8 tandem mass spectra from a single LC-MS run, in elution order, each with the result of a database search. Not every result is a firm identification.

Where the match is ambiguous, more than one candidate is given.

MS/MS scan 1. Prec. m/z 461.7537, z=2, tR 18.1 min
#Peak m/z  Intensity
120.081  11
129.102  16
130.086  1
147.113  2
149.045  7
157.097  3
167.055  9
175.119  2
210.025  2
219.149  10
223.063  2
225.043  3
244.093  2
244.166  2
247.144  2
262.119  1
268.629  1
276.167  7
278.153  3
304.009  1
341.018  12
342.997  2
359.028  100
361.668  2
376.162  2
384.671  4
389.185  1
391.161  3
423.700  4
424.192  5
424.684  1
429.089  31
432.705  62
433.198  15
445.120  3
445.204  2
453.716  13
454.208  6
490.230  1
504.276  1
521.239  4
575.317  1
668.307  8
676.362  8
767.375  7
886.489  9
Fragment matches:
imm F	120.081
y1	175.119
a2	219.149
b2	247.144
y2	276.167
y4	504.276
y5	575.317
y6	676.362
Match: FVTAIDTR - 0.80
Neutral mass: 921.493 Da

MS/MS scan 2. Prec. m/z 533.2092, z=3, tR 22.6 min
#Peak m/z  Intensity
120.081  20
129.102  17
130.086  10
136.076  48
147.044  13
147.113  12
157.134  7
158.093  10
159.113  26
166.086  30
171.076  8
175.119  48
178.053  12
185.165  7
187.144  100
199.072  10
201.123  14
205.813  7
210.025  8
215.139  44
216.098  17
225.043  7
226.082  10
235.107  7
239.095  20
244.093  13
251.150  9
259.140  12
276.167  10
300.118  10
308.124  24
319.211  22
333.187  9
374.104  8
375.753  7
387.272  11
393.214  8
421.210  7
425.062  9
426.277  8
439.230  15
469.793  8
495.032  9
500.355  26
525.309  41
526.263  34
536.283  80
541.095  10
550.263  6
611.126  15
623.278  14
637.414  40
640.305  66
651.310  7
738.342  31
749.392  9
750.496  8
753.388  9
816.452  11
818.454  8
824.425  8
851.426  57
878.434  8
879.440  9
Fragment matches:
imm Y	136.076
y1-NH3	158.093
y1	175.119
y2-NH3	259.140
y2	276.167
b3	425.062
y3	439.230
y4	526.263
b5	611.126
y5-NH3	623.278
y5	640.305
y11^2+	651.310
y6	753.388
y7	824.425
Match: NEQDAYAINSYTR with an iron(III) ion in place of three protons (+52.911 Da); the site is not settled - 0.90
Neutral mass: 1596.606 Da

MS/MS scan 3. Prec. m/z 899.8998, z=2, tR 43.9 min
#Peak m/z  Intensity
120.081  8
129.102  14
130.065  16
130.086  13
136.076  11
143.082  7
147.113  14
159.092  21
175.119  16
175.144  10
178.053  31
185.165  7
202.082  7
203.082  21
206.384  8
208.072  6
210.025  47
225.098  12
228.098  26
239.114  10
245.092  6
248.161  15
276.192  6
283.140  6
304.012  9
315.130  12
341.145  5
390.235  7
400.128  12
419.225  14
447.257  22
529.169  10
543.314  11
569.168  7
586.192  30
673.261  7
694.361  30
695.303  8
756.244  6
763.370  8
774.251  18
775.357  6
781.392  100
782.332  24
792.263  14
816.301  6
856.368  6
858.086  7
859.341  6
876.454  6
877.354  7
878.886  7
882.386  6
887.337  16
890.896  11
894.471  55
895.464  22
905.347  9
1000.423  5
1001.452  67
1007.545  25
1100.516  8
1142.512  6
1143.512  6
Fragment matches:
y1	175.119
b3	400.128
b4	529.169
b5-NH3	569.168
b5	586.192
y7	775.357
precursor-H2O^2+	890.896
y9	1001.452
y10	1100.516
Match: C(+57.02)Q(-17.03)QEGLVPEGGVEEER - 0.20 or C(+57.02)QQ(-17.03)EGLVPEGGVEEER - 0.20
Too few site-determining ions to place the modification firmly.
Neutral mass: 1797.785 Da

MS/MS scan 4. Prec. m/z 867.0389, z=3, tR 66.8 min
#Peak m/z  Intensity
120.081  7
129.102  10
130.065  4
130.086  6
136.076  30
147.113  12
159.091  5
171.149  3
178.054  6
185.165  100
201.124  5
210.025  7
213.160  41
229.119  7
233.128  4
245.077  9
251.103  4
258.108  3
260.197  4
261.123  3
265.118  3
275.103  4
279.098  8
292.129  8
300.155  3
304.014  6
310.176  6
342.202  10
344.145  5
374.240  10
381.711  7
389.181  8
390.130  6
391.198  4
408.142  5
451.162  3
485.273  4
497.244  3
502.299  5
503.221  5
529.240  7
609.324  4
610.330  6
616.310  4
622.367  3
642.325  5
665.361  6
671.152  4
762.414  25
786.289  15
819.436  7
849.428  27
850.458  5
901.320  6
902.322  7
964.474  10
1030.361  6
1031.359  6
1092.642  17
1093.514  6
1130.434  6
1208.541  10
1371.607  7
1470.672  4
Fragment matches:
y1-H2O	129.102
y1-NH3	130.086
imm Y	136.076
y1	147.113
a2	185.165
int VE-CO	201.124
b2	213.160
int VE	229.119
int PY-CO	233.128
int DE	245.077
int YD-CO	251.103
y2	260.197
int PY	261.123
int YD	279.098
int YQ	292.129
b3	342.202
int DEV	344.145
y3	374.240
y6^2+	381.711
int PYQ	389.181
int YDE-H2O	390.130
int YDE	408.142
y4-NH3	485.273
y4	502.299
int PYQNI	616.310
y5	665.361
y6	762.414
b6	786.289
b7	901.320
b7 isotope	902.322
y8	964.474
b8	1030.361
b8 isotope	1031.359
y9	1093.514
y10	1208.541
y11	1371.607
y12	1470.672
Match: LVEYDIDEVVYDEDSPYQNIK + an iron(III) ion in place of three protons (+52.911 Da) (site open) - 0.90
Neutral mass: 2598.095 Da

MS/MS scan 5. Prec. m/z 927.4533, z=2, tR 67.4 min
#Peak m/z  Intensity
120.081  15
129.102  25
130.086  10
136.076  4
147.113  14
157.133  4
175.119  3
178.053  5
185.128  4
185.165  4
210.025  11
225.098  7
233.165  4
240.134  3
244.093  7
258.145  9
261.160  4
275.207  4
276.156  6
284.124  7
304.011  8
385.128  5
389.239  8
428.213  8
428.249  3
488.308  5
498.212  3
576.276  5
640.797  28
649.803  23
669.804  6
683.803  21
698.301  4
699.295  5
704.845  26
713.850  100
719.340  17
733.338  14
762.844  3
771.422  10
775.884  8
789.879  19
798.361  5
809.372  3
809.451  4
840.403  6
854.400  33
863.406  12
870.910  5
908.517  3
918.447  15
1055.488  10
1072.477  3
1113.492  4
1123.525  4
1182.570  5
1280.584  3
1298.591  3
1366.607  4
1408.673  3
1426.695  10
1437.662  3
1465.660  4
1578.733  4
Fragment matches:
imm F	120.081
y1-H2O	129.102
y1-NH3	130.086
imm Y	136.076
y1	147.113
a2	157.133
b2	185.128
int QD	244.093
y2-H2O	258.145
y2	276.156
y3	389.239
b4	428.213
y4	488.308
y12-H2O^2+	704.845
y12^2+	713.850
y13-NH3^2+	762.844
y7	809.372
y15^2+	870.910
precursor-H2O^2+	918.447
y10	1182.570
b12	1366.607
y12-H2O	1408.673
y12	1426.695
b13	1465.660
Match: LAQDPFPLYPGEVLEK plus a calcium ion in place of two protons (+37.947 Da), site not determined - 0.90
Neutral mass: 1852.892 Da

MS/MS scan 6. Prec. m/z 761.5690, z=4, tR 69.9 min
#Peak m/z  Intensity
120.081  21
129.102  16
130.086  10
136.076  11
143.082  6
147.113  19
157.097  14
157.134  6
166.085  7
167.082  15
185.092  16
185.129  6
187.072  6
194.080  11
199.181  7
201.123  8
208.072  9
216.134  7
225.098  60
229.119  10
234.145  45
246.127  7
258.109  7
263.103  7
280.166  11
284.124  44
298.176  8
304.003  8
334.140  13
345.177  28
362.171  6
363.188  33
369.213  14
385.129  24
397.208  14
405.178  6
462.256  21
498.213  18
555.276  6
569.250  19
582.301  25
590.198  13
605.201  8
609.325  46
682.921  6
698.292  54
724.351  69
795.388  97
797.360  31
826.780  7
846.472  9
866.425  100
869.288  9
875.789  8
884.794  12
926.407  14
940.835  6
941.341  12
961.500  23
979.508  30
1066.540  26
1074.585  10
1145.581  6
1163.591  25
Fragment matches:
imm F	120.081
y1-H2O	129.102
y1-NH3	130.086
int AA	143.082
y1	147.113
int PS-CO	157.097
int IA-CO	157.134
int PS-H2O	167.082
int PS	185.092
int IA	185.129
int AD	187.072
int SL	201.123
y2-H2O	216.134
b2	225.098
int EV	229.119
y2	234.145
int AAD	258.109
int DF	263.103
int LPS-H2O	280.166
int PAD	284.124
int LPS	298.176
int ADF	334.140
y3-H2O	345.177
int DFV	362.171
y3	363.188
int PSLA	369.213
b3	385.129
int PADL	397.208
int AADF	405.178
y4	462.256
b4	498.213
int PSLAAD	555.276
b5	569.250
y11^2+	582.301
y5	609.325
b6	698.292
y6	724.351
y7	795.388
b7	797.360
b14^2+	826.780
y8	866.425
b8	926.407
b16^2+	940.835
b16^2+ isotope	941.341
y9-H2O	961.500
y9	979.508
y10	1066.540
y11-H2O	1145.581
y11	1163.591
Match: SHC(+57.02)IAEVENDEM(+15.99)PADLPSLAADFVESK + an iron(III) ion in place of three protons (+52.911 Da) (site open) - 0.90
Neutral mass: 3042.247 Da

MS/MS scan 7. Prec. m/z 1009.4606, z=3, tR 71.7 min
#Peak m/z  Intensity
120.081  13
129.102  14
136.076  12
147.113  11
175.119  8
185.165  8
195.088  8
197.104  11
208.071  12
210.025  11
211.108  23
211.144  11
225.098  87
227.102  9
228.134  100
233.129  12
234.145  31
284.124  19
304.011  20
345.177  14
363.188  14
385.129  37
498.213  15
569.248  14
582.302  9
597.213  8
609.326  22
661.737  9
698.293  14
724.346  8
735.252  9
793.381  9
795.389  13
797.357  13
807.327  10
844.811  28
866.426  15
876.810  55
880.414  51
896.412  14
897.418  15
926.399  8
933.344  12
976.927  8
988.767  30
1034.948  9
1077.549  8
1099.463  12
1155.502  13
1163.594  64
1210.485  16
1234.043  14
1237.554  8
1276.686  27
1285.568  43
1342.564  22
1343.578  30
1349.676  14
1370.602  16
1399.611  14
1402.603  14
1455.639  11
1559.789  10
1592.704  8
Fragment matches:
imm F	120.081
imm Y	136.076
y1	175.119
b2-NH3	211.108
b2	228.134
int SLC(+57.02)H	498.213
y7	880.414
y16^2+	976.927
y19^2+	1155.502
y21^2+	1285.568
y11	1342.564
y11 isotope	1343.578
y23^2+	1399.611
y12	1455.639
y13	1592.704
Match: VQIDPYLEDSLC(+57.02)HIC(+57.02)SSQPGPFFC(+57.02)R as its M+1 isotope - 0.90
Bond coverage: 9 of 24
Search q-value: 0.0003
Neutral mass: 3025.360 Da (M+1 peak)

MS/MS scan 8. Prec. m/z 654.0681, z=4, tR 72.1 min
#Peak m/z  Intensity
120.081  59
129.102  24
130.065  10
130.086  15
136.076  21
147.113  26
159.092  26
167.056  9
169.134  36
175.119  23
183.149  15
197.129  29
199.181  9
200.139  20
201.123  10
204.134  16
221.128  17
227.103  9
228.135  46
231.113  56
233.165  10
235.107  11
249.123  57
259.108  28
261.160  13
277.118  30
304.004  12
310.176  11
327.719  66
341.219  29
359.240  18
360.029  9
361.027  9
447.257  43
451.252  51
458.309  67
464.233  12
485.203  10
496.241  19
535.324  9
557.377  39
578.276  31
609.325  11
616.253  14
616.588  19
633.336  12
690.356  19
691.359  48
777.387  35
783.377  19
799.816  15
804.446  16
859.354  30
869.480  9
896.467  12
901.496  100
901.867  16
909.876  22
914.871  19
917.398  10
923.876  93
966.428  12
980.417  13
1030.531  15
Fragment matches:
imm F	120.081
y1	175.119
a2	221.128
b2-H2O	231.113
b2	249.123
y6^2+	327.719
y3	359.240
y4	458.309
y5	557.377
b16^2+	859.354
b17-H2O^2+	914.871
b8	917.398
b17^2+	923.876
b18^2+	980.417
Match: TFSHELSDFGLESTAGEIPVVAIR and a calcium ion in place of two protons (+37.947 Da), position not fixed by the fragments - 0.40
Neutral mass: 2612.243 Da

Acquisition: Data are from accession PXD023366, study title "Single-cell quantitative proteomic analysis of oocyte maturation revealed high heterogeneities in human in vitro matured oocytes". The material is from Homo sapiens. Single oocytes lysed in RapiGest, reduced with DTT, alkylated with iodoacetamide, digested with trypsin, desalted on StageTips; label-free LC-MS/MS on a Q Exactive HF. Sample details: material: oocyte (single cell); time: germinal vesicle stage; treatment: none (immature). Protease used: trypsin. Tandem mass spectra were obtained on Q Exactive HF by means of HCD fragmentation.